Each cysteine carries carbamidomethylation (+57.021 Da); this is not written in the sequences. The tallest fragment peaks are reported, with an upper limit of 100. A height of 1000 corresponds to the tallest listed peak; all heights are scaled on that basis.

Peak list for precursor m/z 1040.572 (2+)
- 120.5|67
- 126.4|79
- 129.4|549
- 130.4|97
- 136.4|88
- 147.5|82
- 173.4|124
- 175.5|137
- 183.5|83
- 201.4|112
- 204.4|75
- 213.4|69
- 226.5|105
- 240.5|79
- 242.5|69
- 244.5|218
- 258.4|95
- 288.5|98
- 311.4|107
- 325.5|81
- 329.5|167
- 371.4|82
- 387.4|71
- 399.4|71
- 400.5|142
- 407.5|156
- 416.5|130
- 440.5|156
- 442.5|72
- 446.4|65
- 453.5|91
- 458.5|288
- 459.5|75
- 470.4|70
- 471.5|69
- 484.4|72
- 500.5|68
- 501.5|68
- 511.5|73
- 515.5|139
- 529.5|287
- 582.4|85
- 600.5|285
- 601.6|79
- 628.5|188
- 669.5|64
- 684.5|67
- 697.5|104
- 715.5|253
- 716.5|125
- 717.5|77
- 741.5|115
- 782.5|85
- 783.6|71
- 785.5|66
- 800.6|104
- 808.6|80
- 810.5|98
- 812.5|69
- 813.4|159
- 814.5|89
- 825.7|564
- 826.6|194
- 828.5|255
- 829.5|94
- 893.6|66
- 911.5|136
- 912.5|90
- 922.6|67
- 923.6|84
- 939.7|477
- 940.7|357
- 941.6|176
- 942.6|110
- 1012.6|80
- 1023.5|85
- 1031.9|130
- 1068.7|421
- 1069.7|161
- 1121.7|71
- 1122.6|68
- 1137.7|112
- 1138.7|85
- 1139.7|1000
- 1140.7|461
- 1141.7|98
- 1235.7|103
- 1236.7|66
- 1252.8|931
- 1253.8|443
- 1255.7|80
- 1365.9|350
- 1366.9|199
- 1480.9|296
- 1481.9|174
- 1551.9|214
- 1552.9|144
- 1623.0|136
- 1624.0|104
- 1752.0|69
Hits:
1. SLKEAADIIAENPQAIQLR | 50%
2. SLKEAADIIAENPQALQLR | 50%
I/L variants: identical fragment masses.
Precursor neutral mass: 2079.129 Da
Peak assignments (top candidate): [(288.5, "y2"), (311.4, "b3-H2O"), (329.5, "b3"), (399.4, "y3-NH3"), (416.5, "y3"), (440.5, "b4-H2O"), (458.5, "b4"), (459.5, "b4 isotope"), (501.5, "a5"), (529.5, "y4 or b5"), (582.4, "b6-H2O"), (600.5, "y5 or b6"), (628.5, "b12++"), (697.5, "b7-H2O"), (715.5, "b7"), (716.5, "b7 isotope"), (800.6, "a8"), (808.6, "y7-NH3"), (810.5, "b8-H2O"), (825.7, "y7"), (826.6, "y7 isotope"), (828.5, "b8"), (829.5, "b8 isotope"), (922.6, "y8-NH3"), (923.6, "b9-H2O"), (939.7, "y8"), (940.7, "y8 isotope"), (1012.6, "b10"), (1031.9, "precursor-H2O++"), (1068.7, "y9"), (1069.7, "y9 isotope"), (1121.7, "y10-H2O"), (1139.7, "y10"), (1140.7, "y10 isotope"), (1252.8, "y11"), (1253.8, "y11 isotope"), (1255.7, "b12"), (1365.9, "y12"), (1366.9, "y12 isotope"), (1480.9, "y13 or b14"), (1551.9, "b15 or y14"), (1623.0, "y15"), (1624.0, "y15 isotope"), (1752.0, "y16")]

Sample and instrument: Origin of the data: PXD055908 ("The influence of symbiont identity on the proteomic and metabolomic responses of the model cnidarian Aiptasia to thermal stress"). The origin of the sample is Exaiptasia diaphana. Sample details: material: host tissue fraction (symbionts removed). The protease here was trypsin. Instrument and fragmentation method: Orbitrap Fusion Lumos, HCD. Expect fragment mass errors of up to 0.5 m/z.